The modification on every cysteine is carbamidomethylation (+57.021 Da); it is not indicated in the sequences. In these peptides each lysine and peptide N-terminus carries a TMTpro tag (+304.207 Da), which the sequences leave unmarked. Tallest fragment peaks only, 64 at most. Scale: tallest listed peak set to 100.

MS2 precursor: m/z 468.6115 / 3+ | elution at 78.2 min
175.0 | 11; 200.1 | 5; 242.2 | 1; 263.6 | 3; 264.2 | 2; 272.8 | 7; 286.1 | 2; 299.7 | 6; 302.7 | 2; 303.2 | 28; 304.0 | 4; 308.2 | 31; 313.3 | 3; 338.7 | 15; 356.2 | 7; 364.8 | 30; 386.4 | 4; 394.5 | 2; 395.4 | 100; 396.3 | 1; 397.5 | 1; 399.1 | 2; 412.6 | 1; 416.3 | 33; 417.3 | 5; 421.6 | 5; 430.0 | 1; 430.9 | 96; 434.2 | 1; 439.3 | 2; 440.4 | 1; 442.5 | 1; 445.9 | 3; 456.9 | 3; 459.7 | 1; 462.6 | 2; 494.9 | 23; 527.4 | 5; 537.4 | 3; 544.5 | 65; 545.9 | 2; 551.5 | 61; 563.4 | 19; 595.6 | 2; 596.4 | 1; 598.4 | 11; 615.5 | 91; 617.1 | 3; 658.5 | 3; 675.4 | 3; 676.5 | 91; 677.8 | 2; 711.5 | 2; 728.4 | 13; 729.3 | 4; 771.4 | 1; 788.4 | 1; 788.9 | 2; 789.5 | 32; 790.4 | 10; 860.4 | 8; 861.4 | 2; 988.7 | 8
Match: EELLAQIQR (almost certain, 99%)
Modifications: only the fixed ones | Chemical formula: C55[13C]7H107N15[15N]2O19 | Explained intensity: 91% | Backbone bonds with an ion: 7 of 8 | Order not fixed by the main ion series: E1-E2
Assignments: 175.0 (y_1), 272.8 (y_4++), 286.1 (y_2-NH3), 303.2 (y_2), 308.2 (y_5++), 338.7 (b_3++), 364.8 (y_6++), 386.4 (b_4-H2O++), 395.4 (b_4++), 416.3 (y_3), 417.3 (y_3 M+1), 430.9 (b_5++), 494.9 (b_6++), 527.4 (y_4-NH3), 544.5 (y_4), 551.5 (b_7++), 563.4 (b_2), 598.4 (y_5-NH3), 615.5 (b_8++ or y_5), 658.5 (b_3-H2O), 676.5 (b_3), 728.4 (y_6), 729.3 (y_6 M+1), 789.5 (b_4), 790.4 (b_4 M+1), 860.4 (b_5), 861.4 (b_5 M+1), 988.7 (b_6)

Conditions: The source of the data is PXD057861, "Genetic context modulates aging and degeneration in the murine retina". Taxonomy: Mus musculus. The sample: material: retina; mixed conditions: nine mouse strains at 4, 12 and 18 months, both sexes, plus pooled carrier channel. Protein cleavage by trypsin. MS/MS on Orbitrap Eclipse, fragmentation by CID. Low-resolution MS/MS; allow 0.5 m/z on fragment masses.